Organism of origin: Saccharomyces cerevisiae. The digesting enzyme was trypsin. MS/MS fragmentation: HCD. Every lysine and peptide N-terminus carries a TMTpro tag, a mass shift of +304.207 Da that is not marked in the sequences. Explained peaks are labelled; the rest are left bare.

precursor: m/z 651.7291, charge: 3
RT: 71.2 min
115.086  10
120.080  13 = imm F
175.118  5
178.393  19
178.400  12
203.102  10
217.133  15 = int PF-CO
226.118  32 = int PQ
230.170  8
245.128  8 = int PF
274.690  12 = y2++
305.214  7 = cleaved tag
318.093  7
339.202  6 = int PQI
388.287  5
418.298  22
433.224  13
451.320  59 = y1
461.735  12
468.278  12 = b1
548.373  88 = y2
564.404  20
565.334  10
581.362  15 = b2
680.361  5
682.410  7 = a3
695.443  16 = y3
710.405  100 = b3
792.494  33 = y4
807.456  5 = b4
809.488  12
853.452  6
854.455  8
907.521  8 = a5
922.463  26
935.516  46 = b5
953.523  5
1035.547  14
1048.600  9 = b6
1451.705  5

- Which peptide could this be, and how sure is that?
  - YLEPQILPFPK	99%

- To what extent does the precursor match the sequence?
  m/z (calc) = 651.7283; error = +1.2 ppm.